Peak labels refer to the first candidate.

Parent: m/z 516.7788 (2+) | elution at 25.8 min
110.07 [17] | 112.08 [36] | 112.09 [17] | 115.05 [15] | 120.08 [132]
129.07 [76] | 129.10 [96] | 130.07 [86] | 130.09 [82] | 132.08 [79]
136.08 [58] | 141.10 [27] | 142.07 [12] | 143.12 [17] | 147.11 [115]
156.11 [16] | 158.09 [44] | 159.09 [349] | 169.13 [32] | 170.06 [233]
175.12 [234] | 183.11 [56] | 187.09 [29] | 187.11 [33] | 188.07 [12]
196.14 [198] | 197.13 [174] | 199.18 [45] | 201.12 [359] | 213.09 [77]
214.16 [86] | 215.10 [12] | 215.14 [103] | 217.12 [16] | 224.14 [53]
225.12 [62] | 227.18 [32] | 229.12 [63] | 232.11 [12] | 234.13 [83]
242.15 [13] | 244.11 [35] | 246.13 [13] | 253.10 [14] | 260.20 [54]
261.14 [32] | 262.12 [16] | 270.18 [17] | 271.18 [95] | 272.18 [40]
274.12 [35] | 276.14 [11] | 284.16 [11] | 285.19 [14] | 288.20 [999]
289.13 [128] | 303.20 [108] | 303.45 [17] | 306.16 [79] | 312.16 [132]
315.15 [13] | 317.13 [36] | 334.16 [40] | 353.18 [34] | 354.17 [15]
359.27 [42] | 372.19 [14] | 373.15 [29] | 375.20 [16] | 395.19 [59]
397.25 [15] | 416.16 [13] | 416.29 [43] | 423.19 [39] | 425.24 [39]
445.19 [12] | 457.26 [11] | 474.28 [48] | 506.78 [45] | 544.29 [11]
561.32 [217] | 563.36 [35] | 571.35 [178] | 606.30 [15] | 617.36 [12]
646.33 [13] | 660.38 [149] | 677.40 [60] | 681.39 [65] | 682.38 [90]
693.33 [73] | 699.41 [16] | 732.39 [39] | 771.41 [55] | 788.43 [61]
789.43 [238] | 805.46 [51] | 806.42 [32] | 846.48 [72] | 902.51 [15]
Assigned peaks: y_1 +K = 147.11 | y_2 +L = 260.20 | y_3 +V = 359.27 | y_5 +PD = 571.35 | y_6 +Q = 699.41 | y_7 +F = 846.48 | b_2 +WF = 334.16 | y_1-H2O = 129.10 | y_1-NH3 = 130.09 | y_6-H2O = 681.39 | y_6-NH3 = 682.38 | b_3-NH3 = 445.19 | a_2 = 306.16 | imm(F) = 120.08 | imm(W) = 159.09
Candidate: WFQPDVLK (0.98)
Calculated monoisotopic mass: 1031.5440 Da
Error: -0.9 ppm
Intensity explained: 20%
Cleavages seen: 6 of 7
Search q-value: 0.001
Protein match: BPI fold-containing family B member 1 (BPIFB1, Q8TDL5)
Residues: 416-423
Protein's organism: Homo sapiens
Observed mass: 1031.543 Da
Order taken from the database: P4-D5

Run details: Derived from Homo sapiens. Conditions of this sample: material: sputum. Enzymatic digestion was performed using trypsin. Recorded on Q Exactive HF.